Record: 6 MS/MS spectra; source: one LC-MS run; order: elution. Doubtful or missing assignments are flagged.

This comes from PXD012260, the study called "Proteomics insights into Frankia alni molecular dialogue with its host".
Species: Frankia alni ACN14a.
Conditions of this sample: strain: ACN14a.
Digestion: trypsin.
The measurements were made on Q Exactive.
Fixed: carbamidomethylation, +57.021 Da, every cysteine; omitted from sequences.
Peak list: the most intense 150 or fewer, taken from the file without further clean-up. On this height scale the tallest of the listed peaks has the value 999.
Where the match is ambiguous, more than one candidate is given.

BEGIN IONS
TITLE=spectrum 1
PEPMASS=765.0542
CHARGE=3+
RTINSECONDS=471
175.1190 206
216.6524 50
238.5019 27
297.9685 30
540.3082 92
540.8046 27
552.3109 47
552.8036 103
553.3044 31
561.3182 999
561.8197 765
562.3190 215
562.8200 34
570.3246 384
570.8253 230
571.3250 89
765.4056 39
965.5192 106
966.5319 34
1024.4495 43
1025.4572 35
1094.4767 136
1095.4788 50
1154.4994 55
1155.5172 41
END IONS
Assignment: no confident match

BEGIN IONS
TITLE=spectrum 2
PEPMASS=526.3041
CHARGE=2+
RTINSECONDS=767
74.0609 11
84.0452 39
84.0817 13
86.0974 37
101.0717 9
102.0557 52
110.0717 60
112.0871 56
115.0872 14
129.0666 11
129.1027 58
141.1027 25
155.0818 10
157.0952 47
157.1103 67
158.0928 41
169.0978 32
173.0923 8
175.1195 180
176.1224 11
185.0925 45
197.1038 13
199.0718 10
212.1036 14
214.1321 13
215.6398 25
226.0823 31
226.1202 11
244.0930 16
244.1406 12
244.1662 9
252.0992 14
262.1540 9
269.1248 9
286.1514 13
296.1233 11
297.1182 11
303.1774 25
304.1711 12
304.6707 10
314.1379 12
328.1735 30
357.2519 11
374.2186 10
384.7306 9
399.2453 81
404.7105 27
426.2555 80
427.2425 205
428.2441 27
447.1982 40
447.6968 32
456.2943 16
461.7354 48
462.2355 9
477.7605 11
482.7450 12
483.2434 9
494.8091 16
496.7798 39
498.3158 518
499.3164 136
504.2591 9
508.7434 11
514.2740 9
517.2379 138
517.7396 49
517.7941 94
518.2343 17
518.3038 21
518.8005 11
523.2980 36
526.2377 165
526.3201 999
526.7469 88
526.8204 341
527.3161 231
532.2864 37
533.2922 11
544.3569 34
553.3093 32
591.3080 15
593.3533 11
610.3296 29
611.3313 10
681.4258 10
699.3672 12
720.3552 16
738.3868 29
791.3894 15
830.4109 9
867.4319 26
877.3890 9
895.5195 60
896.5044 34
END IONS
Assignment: RPVAEPVGAR - 55% / other - 45%
Peak annotations:
mz,ion
84.0452,imm E-H2O
102.0557,imm E
112.0871,imm R-NH3
157.1103,y1-H2O+
158.0928,y1-NH3+
175.1195,y1+
176.1224,y1+ 13C
286.1514,y3-NH3+
303.1774,y3+
517.7941,precursor-NH3++
553.3093,b5+
610.3296,y6-H2O+
611.3313,y6-H2O+ 13C
699.3672,y7+

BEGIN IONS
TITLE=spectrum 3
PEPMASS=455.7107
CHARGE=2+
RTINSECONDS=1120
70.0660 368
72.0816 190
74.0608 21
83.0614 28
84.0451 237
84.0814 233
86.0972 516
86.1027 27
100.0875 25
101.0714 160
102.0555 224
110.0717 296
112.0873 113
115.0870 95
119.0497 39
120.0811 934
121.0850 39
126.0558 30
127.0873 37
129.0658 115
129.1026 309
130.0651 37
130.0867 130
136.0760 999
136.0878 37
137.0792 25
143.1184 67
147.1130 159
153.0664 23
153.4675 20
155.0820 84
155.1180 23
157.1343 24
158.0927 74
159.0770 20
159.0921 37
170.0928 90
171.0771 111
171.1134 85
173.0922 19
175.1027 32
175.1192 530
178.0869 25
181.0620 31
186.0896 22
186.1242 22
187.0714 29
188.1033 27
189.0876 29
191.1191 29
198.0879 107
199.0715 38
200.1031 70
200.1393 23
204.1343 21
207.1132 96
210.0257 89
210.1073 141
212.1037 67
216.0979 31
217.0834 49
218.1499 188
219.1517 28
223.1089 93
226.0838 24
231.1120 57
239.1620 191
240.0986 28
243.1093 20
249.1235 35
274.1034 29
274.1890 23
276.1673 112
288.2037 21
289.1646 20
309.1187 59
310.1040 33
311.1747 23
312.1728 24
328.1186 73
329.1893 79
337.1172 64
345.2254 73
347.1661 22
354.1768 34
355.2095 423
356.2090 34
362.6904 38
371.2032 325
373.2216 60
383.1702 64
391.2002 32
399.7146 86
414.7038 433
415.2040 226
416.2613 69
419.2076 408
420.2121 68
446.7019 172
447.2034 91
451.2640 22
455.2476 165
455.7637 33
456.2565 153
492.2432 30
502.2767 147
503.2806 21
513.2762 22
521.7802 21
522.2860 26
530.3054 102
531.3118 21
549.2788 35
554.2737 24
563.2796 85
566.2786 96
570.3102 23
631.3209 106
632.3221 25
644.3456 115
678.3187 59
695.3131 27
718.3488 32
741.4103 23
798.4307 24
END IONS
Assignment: TMM(+15.99)DAAVR - 70% / other - 30%
Peak annotations:
mz,ion
72.0816,imm V
74.0608,a1+
112.0873,imm R-NH3
158.0927,y1-NH3+
175.1192,y1+
274.1890,y2+
345.2254,y3+
416.2613,y4+
446.7019,precursor-H2O++
447.2034,precursor-H2O++ 13C
513.2762,y5-H2O+
678.3187,y6+

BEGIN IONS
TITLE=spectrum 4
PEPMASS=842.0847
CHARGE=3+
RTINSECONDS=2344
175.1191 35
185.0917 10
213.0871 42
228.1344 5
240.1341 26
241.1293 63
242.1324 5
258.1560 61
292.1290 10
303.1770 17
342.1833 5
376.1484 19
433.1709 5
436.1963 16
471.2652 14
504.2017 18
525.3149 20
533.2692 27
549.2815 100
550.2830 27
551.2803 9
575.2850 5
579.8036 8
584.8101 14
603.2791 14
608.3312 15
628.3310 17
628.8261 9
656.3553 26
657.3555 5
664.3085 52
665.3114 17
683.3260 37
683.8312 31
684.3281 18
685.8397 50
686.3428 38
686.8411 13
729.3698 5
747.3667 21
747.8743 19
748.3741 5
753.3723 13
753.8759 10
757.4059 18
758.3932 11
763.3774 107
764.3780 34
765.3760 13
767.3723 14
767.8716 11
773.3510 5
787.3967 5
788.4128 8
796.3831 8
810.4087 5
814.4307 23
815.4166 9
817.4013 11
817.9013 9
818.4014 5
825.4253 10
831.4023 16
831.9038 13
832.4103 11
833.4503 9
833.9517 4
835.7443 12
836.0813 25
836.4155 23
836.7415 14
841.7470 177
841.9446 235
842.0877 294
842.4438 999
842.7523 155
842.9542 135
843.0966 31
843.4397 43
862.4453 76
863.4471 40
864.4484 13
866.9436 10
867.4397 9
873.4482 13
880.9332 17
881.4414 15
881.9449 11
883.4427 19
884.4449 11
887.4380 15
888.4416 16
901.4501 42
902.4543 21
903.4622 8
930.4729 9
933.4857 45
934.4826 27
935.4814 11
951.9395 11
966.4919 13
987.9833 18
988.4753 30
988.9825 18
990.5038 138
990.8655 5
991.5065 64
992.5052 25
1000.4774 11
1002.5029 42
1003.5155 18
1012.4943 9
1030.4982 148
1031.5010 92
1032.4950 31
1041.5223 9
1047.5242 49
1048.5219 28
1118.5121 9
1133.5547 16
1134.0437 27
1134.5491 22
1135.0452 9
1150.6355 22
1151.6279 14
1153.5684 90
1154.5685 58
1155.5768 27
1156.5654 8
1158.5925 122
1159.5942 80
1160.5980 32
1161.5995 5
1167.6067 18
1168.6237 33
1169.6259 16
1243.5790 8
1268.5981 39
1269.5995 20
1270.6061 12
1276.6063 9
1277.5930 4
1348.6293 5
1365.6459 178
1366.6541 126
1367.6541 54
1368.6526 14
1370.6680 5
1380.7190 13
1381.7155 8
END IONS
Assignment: no confident match
A peptide near this m/z would explain some peaks: TRPGIMTGSEKPDYGAVVDICTR, charge 3, m/z 841.75; its peaks: y1+ 175.1191, b2+ 258.1560, y3+ 436.1963, b5+ 525.3149, y4+ 549.2815, b6+ 656.3553, y5+ 664.3085, b7+ 757.4059, y6+ 763.3774, y7+ 862.4453, b9+ 901.4501, y8+ 933.4857, y9+ 990.5038, b10+ 1030.4982, y10+ 1153.5684, b11+ 1158.5925, y11+ 1268.5981, y12+ 1365.6459, b13+ 1370.6680

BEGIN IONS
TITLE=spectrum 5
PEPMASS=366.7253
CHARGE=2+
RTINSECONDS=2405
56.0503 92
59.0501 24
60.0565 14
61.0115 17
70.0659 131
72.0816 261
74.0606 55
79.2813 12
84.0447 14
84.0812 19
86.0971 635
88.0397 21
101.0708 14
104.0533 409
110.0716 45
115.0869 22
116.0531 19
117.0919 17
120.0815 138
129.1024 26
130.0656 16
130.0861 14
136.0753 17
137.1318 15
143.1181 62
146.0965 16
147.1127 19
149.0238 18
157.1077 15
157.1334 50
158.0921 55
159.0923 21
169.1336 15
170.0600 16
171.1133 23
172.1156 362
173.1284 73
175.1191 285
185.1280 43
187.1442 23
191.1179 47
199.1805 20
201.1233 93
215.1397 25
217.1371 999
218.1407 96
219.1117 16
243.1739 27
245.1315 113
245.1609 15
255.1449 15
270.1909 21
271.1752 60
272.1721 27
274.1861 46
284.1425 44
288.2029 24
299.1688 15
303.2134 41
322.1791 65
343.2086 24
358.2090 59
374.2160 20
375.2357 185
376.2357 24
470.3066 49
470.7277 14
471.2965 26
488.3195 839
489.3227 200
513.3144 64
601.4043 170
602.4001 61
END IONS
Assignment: no confident match

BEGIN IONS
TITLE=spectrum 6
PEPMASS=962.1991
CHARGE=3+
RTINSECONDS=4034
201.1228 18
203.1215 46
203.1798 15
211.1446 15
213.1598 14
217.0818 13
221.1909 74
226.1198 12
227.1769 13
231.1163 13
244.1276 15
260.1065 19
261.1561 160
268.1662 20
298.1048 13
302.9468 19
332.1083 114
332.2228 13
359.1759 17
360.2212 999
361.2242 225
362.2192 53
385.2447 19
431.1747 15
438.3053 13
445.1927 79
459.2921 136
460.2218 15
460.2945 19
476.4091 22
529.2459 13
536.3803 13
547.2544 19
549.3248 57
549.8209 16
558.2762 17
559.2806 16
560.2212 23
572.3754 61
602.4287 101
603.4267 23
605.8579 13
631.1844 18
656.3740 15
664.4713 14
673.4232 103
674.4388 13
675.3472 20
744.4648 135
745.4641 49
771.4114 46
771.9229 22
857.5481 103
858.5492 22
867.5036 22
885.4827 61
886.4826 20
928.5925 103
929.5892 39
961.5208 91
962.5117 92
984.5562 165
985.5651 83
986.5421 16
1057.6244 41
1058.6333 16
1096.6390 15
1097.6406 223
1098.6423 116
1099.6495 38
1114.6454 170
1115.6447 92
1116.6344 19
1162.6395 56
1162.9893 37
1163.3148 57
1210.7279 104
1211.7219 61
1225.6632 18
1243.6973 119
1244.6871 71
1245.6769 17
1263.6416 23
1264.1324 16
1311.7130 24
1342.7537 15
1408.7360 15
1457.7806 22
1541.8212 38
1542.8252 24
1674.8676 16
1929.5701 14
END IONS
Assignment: no confident match
A peptide near this m/z would explain some peaks: VMQTSKPLVIISEDVEGEALATLVVNK, charge 3, m/z 961.86; its peaks: b2+ 231.1163, y2+ 261.1561, b3+ 359.1759, y3+ 360.2212, y4+ 459.2921, b4+ 460.2218, b5+ 547.2544, y5+ 572.3754, y6+ 673.4232, b6+ 675.3472, y7+ 744.4648, y8+ 857.5481, b8+ 885.4827, b9+ 984.5562, y10+ 1057.6244, b10+ 1097.6406, y11+ 1114.6454, b11+ 1210.7279, y12+ 1243.6973, y13+ 1342.7537, y14+ 1457.7806, b14+ 1541.8212